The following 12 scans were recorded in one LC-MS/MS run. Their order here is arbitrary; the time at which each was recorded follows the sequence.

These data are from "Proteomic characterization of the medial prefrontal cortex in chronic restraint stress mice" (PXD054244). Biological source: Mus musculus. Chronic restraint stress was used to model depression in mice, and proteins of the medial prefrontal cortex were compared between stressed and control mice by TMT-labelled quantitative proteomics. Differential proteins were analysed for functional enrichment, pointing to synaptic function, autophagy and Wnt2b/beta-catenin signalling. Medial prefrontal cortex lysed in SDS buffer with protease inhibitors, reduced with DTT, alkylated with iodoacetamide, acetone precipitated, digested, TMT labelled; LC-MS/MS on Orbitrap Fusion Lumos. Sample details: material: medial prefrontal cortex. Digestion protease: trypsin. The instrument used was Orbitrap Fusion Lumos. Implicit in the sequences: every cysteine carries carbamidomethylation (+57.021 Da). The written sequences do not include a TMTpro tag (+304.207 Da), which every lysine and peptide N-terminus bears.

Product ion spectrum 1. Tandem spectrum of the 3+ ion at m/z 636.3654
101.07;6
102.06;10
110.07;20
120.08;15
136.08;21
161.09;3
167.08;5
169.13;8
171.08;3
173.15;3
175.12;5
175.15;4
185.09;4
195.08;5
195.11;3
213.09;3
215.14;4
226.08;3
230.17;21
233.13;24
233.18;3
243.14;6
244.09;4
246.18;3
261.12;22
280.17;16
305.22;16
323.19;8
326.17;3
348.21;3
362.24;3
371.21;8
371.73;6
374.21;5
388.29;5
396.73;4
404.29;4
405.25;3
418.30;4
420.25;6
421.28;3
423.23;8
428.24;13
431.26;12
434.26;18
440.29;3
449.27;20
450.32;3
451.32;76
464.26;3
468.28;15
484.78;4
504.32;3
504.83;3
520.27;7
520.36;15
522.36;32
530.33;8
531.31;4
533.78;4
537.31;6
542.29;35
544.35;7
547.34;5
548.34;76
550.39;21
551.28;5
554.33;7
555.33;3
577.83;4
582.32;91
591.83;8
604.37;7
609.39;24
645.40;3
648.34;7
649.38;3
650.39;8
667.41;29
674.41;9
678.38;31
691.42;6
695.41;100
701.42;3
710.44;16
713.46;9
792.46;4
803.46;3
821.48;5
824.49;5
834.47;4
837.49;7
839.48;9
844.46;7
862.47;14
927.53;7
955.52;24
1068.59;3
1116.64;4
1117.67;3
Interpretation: YNIPYIETSAK
Est. probability: 99%
Interpreted peaks: 451.32 [y1]; 522.36 [y2]; 609.39 [y3]; 710.44 [y4]; 839.48 [y5]; 420.25 [y5++]; 468.28 [b1]; 582.32 [b2]; 695.41 [b3]; 792.46 [b4]; 955.52 [b5]; 821.48 [y5-H2O]; 678.38 [b3-NH3]; 440.29 [a1]; 554.33 [a2]; 667.41 [a3]; 927.53 [a5]; 215.14 [internal-IE-CO]; 233.13 [internal-PY-CO]; 243.14 [internal-IE]; 261.12 [internal-PY]; 374.21 [internal-IPY]; 102.06 [imm. E]; 136.08 [imm. Y]; 305.22 [whole tag]
tR = 43.1 min

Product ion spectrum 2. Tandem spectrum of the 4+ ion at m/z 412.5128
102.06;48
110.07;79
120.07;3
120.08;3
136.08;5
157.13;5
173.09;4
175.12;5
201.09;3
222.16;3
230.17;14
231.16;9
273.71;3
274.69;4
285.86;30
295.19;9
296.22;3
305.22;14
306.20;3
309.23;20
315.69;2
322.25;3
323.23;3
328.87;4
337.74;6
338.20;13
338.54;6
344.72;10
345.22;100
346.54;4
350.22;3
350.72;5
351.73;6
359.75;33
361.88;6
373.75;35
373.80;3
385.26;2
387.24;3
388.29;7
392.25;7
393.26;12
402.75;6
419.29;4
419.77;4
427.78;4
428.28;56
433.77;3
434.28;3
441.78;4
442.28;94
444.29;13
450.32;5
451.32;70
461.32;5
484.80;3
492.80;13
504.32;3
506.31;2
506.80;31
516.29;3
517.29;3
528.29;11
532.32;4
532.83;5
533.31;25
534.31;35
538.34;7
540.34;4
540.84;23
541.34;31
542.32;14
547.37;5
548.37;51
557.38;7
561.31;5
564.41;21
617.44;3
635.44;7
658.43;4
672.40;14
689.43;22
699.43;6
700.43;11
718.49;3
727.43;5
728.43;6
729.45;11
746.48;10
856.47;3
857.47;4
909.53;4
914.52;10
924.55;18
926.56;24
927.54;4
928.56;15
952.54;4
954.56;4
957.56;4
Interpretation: RITAHEALK
Est. probability: 95%
Interpreted peaks: 451.32 [y1]; 564.41 [y2]; 635.44 [y3]; 461.32 [b1]; 231.16 [b1++]; 746.48 [b4]; 373.75 [b4++]; 442.28 [b5++]; 295.19 [b5+++]; 506.80 [b6++]; 542.32 [b7++]; 361.88 [b7+++]; 547.37 [y2-NH3]; 557.38 [b2-NH3]; 658.43 [b3-NH3]; 433.77 [b5-NH3++]; 533.31 [b7-H2O++]; 718.49 [a4]; 102.06 [imm. E]; 110.07 [imm. H]; 305.22 [whole tag]
tR = 22.3 min

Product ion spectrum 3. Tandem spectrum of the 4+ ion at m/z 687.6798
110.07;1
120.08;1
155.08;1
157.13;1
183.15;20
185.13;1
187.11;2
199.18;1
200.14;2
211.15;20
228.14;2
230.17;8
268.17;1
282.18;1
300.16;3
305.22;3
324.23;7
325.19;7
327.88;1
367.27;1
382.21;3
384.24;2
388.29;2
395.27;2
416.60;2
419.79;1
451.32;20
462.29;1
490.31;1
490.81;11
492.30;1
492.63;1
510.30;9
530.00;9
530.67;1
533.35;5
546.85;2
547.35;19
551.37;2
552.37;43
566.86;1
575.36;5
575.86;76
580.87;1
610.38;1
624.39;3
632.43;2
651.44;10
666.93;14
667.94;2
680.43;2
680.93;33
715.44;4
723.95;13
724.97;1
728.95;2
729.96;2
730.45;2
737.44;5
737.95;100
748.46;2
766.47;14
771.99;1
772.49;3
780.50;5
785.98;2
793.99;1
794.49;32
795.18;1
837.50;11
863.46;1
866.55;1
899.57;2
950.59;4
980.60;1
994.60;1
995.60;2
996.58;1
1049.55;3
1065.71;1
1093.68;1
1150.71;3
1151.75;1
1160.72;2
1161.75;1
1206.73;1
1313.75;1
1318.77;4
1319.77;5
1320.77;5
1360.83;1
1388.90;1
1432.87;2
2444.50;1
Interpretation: KEGGLGPLNIPLLADVTK
Est. probability: 99%
Interpreted peaks: 451.32 [y1]; 552.37 [y2]; 651.44 [y3]; 766.47 [y4]; 837.50 [y5]; 950.59 [y6]; 1160.72 [y8]; 580.87 [y8++]; 866.55 [b2]; 462.29 [b3++]; 980.60 [b4]; 490.81 [b4++]; 1093.68 [b5]; 547.35 [b5++]; 1150.71 [b6]; 575.86 [b6++]; 624.39 [b7++]; 1360.83 [b8]; 680.93 [b8++]; 737.95 [b9++]; 794.49 [b10++]; 899.57 [b12++]; 748.46 [y4-H2O]; 566.86 [b6-H2O++]; 728.95 [b9-H2O++]; 785.98 [b10-NH3++]; 155.08 [internal-GP]; 157.13 [internal-LA-CO]; 183.15 [internal-PL-CO]; 185.13 [internal-LA]; 200.14 [internal-LN-CO]; 211.15 [internal-PL]; 228.14 [internal-LN]; 268.17 [internal-LGP]; 300.16 [internal-LAD]; 324.23 [internal-IPL]; 325.19 [internal-PLN]; 382.21 [internal-GPLN]; 395.27 [internal-PLLA]; 510.30 [internal-PLLAD]; 305.22 [whole tag]
tR = 55.7 min

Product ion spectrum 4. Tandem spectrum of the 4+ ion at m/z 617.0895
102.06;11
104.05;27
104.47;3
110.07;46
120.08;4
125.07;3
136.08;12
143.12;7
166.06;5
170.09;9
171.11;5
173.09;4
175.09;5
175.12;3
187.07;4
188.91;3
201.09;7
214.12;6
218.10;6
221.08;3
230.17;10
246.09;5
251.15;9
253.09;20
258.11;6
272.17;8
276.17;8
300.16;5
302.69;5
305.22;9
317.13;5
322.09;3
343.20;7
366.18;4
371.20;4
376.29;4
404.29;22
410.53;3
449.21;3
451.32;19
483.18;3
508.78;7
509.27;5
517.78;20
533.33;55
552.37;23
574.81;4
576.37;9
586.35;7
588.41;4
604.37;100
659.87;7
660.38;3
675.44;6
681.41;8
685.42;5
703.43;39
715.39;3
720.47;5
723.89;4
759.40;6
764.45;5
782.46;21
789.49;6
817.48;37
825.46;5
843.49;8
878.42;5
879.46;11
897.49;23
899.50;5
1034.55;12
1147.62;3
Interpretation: VEAVNMAEGIIHDTETK
Est. probability: 99%
Interpreted peaks: 451.32 [y1]; 552.37 [y2]; 681.41 [y3]; 782.46 [y4]; 897.49 [y5]; 1034.55 [y6]; 517.78 [y6++]; 1147.62 [y7]; 723.89 [y10++]; 759.40 [y11++]; 404.29 [b1]; 533.33 [b2]; 604.37 [b3]; 703.43 [b4]; 817.48 [b5]; 764.45 [y4-H2O]; 508.78 [y6-H2O++]; 715.39 [y10-NH3++]; 586.35 [b3-H2O]; 685.42 [b4-H2O]; 376.29 [a1]; 576.37 [a3]; 675.44 [a4]; 789.49 [a5]; 143.12 [internal-AV-CO]; 171.11 [internal-AV]; 173.09 [internal-EA-CO]; 187.07 [internal-EG]; 201.09 [internal-EA]; 214.12 [internal-VN]; 218.10 [internal-NM-CO]; 246.09 [internal-NM]; 251.15 [internal-IH]; 253.09 [internal-HD]; 258.11 [internal-AEG]; 300.16 [internal-EAV]; 317.13 [internal-NMA]; 483.18 [internal-HDTE]; 102.06 [imm. E]; 104.05 [imm. M]; 110.07 [imm. H]; 305.22 [whole tag]
tR = 51.1 min

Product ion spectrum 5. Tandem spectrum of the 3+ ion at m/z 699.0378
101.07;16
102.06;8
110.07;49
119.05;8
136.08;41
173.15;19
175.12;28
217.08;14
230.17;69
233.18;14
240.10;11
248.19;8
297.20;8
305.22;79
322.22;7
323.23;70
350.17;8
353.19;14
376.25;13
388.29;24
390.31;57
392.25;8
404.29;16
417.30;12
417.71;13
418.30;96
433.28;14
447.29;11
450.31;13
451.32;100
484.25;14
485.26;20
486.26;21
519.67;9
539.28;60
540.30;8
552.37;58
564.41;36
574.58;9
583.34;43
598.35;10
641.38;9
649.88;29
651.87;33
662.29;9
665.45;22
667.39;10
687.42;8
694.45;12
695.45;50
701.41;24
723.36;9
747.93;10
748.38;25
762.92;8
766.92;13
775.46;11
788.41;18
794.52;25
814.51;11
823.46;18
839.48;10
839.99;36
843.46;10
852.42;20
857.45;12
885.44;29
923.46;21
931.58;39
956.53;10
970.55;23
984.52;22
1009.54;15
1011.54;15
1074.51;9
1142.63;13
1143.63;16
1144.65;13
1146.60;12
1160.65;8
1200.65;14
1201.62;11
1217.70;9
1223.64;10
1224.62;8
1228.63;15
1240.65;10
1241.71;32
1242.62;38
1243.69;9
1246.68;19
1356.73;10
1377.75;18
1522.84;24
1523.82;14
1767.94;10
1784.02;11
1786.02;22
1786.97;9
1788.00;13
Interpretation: SM[+15.9949]PSEASEQYLTK
Est. probability: 99%
Interpreted peaks: 451.32 [y1]; 552.37 [y2]; 665.45 [y3]; 1243.69 [y8]; 392.25 [b1]; 539.28 [b2]; 723.36 [b4]; 852.42 [b5]; 923.46 [b6]; 788.41 [b5-CH4SO]; 101.07 [imm. Q]; 102.06 [imm. E]; 136.08 [imm. Y]; 305.22 [whole tag]
tR = 31.5 min

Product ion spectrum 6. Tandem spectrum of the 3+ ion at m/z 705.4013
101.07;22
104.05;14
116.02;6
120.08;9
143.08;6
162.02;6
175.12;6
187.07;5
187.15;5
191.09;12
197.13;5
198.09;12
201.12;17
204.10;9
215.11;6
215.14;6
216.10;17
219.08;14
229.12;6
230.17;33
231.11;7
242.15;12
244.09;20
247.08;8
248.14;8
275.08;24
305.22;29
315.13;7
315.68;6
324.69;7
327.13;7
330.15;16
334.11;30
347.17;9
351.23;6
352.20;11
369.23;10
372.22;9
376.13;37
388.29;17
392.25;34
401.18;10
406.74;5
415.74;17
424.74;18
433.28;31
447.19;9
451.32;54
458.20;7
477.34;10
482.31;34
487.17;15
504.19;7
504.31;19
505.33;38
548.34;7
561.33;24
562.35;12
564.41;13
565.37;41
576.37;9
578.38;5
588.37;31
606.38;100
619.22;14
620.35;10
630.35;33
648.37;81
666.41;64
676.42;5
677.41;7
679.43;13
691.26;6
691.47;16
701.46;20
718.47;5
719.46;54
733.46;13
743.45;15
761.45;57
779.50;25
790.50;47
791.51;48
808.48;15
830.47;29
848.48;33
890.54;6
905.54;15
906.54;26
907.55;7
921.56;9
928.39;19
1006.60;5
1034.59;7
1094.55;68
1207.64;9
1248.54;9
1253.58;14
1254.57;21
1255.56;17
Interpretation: QAGSISMDLQLTNK
Est. probability: 99%
Interpreted peaks: 451.32 [y1]; 565.37 [y2]; 666.41 [y3]; 779.50 [y4]; 907.55 [y5]; 433.28 [b1]; 504.31 [b2]; 561.33 [b3]; 648.37 [b4]; 761.45 [b5]; 848.48 [b6]; 1094.55 [b8]; 1207.64 [b9]; 548.34 [y2-NH3]; 890.54 [y5-NH3]; 630.35 [b4-H2O]; 743.45 [b5-H2O]; 830.47 [b6-H2O]; 733.46 [a5]; 198.09 [internal-AGS-H2O]; 216.10 [internal-AGS]; 334.11 [internal-SMD]; 447.19 [internal-ISMD]; 101.07 [imm. Q]; 104.05 [imm. M]; 305.22 [whole tag]
tR = 42.8 min

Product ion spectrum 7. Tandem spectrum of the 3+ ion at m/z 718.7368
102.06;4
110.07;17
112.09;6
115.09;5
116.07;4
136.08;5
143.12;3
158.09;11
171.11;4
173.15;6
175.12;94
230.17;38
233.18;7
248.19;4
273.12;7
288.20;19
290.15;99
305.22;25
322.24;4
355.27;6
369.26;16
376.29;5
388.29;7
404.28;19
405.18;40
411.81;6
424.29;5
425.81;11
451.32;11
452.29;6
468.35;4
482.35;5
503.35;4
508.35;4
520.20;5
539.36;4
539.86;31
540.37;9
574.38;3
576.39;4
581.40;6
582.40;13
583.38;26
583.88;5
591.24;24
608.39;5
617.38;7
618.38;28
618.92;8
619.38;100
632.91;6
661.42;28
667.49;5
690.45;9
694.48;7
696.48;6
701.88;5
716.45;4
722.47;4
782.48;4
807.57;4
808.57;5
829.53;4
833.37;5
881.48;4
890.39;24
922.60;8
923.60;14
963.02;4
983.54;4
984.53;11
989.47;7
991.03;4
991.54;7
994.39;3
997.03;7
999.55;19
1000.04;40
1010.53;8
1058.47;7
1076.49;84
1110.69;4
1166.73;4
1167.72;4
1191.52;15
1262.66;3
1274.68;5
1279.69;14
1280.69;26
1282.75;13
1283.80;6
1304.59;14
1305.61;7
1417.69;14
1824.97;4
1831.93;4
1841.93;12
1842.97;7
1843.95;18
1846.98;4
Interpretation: KILDSVGIEADDDR
Est. probability: 99%
Interpreted peaks: 175.12 [y1]; 290.15 [y2]; 405.18 [y3]; 520.20 [y4]; 591.24 [y5]; 833.37 [y7]; 890.39 [y8]; 989.47 [y9]; 1076.49 [y10]; 1191.52 [y11]; 1304.59 [y12]; 1417.69 [y13]; 369.26 [b1++]; 425.81 [b2++]; 482.35 [b3++]; 539.86 [b4++]; 583.38 [b5++]; 632.91 [b6++]; 661.42 [b7++]; 782.48 [b9++]; 158.09 [y1-NH3]; 273.12 [y2-NH3]; 1058.47 [y10-H2O]; 574.38 [b5-H2O++]; 143.12 [internal-GI-CO]; 171.11 [internal-GI]; 102.06 [imm. E]; 112.09 [imm. R-NH3]; 305.22 [whole tag]
tR = 38.9 min

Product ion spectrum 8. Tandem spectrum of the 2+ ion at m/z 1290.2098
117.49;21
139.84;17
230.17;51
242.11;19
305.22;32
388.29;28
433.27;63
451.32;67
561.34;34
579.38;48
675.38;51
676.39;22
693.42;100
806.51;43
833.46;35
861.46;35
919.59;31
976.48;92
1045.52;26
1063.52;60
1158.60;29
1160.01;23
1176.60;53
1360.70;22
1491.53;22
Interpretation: QQNWDSLIAGDQLINQK
Est. probability: 99%
Interpreted peaks: 451.32 [y1]; 579.38 [y2]; 693.42 [y3]; 806.51 [y4]; 919.59 [y5]; 433.27 [b1]; 561.34 [b2]; 675.38 [b3]; 861.46 [b4]; 976.48 [b5]; 1063.52 [b6]; 1176.60 [b7]; 676.39 [y3-NH3]; 1158.60 [b7-H2O]; 833.46 [a4]; 305.22 [whole tag]
tR = 50.0 min

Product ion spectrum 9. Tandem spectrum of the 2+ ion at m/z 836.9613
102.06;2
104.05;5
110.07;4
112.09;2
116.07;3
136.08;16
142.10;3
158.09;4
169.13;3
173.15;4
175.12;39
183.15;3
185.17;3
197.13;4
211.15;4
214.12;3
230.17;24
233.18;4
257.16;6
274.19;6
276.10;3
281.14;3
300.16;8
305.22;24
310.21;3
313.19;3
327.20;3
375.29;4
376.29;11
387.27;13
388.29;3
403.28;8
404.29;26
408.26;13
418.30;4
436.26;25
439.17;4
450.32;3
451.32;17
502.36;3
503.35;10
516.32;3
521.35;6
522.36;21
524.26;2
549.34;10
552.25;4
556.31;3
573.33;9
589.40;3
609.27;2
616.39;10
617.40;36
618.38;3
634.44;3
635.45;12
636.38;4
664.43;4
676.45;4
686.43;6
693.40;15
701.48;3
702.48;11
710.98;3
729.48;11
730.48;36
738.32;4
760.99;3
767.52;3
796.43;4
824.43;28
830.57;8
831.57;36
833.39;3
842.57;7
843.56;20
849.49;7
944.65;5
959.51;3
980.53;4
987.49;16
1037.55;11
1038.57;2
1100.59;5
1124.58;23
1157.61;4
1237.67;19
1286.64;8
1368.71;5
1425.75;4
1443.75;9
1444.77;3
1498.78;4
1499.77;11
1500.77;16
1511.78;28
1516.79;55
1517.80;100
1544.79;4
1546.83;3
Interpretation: MISGMYLGEIVR
Est. probability: 99%
Interpreted peaks: 175.12 [y1]; 274.19 [y2]; 387.27 [y3]; 516.32 [y4]; 573.33 [y5]; 686.43 [y6]; 849.49 [y7]; 980.53 [y8]; 1037.55 [y9]; 1124.58 [y10]; 1237.67 [y11]; 436.26 [b1]; 549.34 [b2]; 636.38 [b3]; 693.40 [b4]; 824.43 [b5]; 987.49 [b6]; 1100.59 [b7]; 1157.61 [b8]; 1286.64 [b9]; 1498.78 [b11]; 158.09 [y1-NH3]; 257.16 [y2-NH3]; 556.31 [y5-NH3]; 408.26 [a1]; 521.35 [a2]; 959.51 [a6]; 276.10 [internal-SGM]; 300.16 [internal-LGE]; 439.17 [internal-SGMY]; 102.06 [imm. E]; 104.05 [imm. M]; 112.09 [imm. R-NH3]; 136.08 [imm. Y]; 305.22 [whole tag]
Probable co-eluting peptide: VVNIIPVIAK, charge 2, m/z 837.57; its peaks: 451.32 [y1]; 503.35 [b2]; 522.36 [y2]; 617.40 [b3]; 635.45 [y3]; 730.48 [b4]; 831.57 [y5]; 843.56 [b5]; 944.65 [y6]
tR = 51.2 min

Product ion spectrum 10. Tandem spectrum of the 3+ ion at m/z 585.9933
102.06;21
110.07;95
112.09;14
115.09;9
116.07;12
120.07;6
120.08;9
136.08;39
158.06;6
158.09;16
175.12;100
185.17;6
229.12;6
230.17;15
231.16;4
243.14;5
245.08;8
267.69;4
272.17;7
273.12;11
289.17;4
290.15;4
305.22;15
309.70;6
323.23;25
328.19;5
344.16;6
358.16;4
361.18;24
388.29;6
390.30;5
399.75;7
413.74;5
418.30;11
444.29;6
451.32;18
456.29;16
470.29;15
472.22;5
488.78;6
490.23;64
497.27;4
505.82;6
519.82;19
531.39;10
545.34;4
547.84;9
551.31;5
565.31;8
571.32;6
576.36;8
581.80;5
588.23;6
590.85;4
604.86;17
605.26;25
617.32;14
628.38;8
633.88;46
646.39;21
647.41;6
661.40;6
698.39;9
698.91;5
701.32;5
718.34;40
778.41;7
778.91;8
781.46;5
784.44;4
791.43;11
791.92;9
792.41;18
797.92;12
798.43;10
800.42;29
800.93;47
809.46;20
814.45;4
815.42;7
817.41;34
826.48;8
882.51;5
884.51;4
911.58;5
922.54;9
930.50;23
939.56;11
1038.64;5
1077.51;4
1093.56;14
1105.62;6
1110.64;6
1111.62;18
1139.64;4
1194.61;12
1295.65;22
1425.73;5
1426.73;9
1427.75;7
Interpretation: RTTYLVLDEADR
Est. probability: 99%
Interpreted peaks: 175.12 [y1]; 290.15 [y2]; 361.18 [y3]; 490.23 [y4]; 605.26 [y5]; 718.34 [y6]; 817.41 [y7]; 930.50 [y8]; 1093.56 [y9]; 1194.61 [y10]; 1295.65 [y11]; 231.16 [b1++]; 826.48 [b4]; 413.74 [b4++]; 939.56 [b5]; 470.29 [b5++]; 519.82 [b6++]; 576.36 [b7++]; 633.88 [b8++]; 698.39 [b9++]; 791.43 [b11++]; 158.09 [y1-NH3]; 273.12 [y2-NH3]; 344.16 [y3-NH3]; 472.22 [y4-H2O]; 588.23 [y5-NH3]; 701.32 [y6-NH3]; 545.34 [b2-NH3]; 646.39 [b3-NH3]; 809.46 [b4-NH3]; 922.54 [b5-NH3]; 229.12 [internal-LD]; 245.08 [internal-DE]; 328.19 [internal-VLD]; 358.16 [internal-LDE]; 102.06 [imm. E]; 112.09 [imm. R-NH3]; 136.08 [imm. Y]; 305.22 [whole tag]
tR = 32.8 min

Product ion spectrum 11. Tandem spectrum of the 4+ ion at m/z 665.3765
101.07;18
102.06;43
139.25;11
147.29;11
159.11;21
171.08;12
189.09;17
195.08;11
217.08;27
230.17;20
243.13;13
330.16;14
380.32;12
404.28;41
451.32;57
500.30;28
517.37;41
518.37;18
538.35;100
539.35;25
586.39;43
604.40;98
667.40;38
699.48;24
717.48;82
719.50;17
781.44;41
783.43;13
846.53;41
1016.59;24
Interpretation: VLSLETSVSELSSQLNESK
Est. probability: 99%
Interpreted peaks: 451.32 [y1]; 538.35 [y2]; 667.40 [y3]; 781.44 [y4]; 404.28 [b1]; 517.37 [b2]; 604.40 [b3]; 717.48 [b4]; 846.53 [b5]; 586.39 [b3-H2O]; 699.48 [b4-H2O]; 1016.59 [b7-H2O]; 171.08 [internal-TS-H2O]; 189.09 [internal-TS]; 217.08 [internal-SE]; 243.13 [internal-LE]; 330.16 [internal-SLE]; 101.07 [imm. Q]; 102.06 [imm. E]
tR = 57.8 min

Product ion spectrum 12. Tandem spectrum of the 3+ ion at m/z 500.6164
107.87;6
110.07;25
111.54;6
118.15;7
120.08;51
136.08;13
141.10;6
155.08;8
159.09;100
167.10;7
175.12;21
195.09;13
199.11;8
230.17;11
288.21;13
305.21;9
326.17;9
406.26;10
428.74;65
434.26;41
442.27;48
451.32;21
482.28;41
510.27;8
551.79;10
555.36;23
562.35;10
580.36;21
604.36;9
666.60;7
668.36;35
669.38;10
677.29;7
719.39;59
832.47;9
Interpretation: EIGDLWGHLR
Est. probability: 99%
Interpreted peaks: 175.12 [y1]; 288.21 [y2]; 482.28 [y4]; 668.36 [y5]; 434.26 [b1]; 604.36 [b3]; 719.39 [b4]; 832.47 [b5]; 326.17 [y5-NH3++]; 406.26 [a1]; 195.09 [internal-GH]; 110.07 [imm. H]; 159.09 [imm. W]; 305.21 [whole tag]
tR = 44.2 min